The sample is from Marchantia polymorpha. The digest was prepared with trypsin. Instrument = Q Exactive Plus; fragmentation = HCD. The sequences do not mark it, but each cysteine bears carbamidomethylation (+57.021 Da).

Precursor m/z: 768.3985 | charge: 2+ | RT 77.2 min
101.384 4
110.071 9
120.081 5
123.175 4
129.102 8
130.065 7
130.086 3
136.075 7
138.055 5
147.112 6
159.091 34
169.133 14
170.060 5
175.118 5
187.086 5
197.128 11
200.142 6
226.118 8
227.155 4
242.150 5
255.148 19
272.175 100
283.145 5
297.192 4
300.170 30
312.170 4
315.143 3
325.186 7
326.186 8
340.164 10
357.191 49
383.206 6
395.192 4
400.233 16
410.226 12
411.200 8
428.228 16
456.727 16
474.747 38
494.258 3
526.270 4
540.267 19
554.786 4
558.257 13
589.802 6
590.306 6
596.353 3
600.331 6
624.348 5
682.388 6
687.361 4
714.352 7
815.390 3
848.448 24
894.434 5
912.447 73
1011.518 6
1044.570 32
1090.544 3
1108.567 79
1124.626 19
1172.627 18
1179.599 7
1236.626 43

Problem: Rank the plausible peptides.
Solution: WIGAPVPTGVYM[Oxidation]TK, probability 0.99

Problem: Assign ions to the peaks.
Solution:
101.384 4 ?
110.071 9 ?
120.081 5 ?
123.175 4 ?
129.102 8 y1-H2O
130.065 7 ?
130.086 3 y1-NH3
136.075 7 imm Y
138.055 5 ?
147.112 6 y1
159.091 34 imm W
169.133 14 int PV-CO
170.060 5 ?
175.118 5 ?
187.086 5 ?
197.128 11 int PV
200.142 6 ?
226.118 8 int GAP
227.155 4 ?
242.150 5 int IGA
255.148 19 ?
272.175 100 a2
283.145 5 ?
297.192 4 ?
300.170 30 b2
312.170 4 ?
315.143 3 ?
325.186 7 int GAPV
326.186 8 ?
340.164 10 ?
357.191 49 b3
383.206 6 ?
395.192 4 y3
400.233 16 a4
410.226 12 ?
411.200 8 ?
428.228 16 b4
456.727 16 y8++
474.747 38 ?
494.258 3 y4-CH4SO
526.270 4 ?
540.267 19 ?
554.786 4 y10++
558.257 13 y4
589.802 6 ?
590.306 6 y11++
596.353 3 a6
600.331 6 ?
624.348 5 b6
682.388 6 ?
687.361 4 ?
714.352 7 y6
815.390 3 y7
848.448 24 y8-CH4SO
894.434 5 y8-H2O
912.447 73 y8
1011.518 6 y9
1044.570 32 y10-CH4SO
1090.544 3 ?
1108.567 79 y10
1124.626 19 ?
1172.627 18 y12-CH4SO
1179.599 7 y11
1236.626 43 y12

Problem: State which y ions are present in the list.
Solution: y1, y3, y4, y6, y7, y8, y9, y10, y11 and y12.

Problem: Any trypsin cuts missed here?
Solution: Zero missed sites.

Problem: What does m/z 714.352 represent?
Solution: The peak at m/z 714.352 is assigned to y6, which represents the last 6 residues (GVYMTK), charge 1+.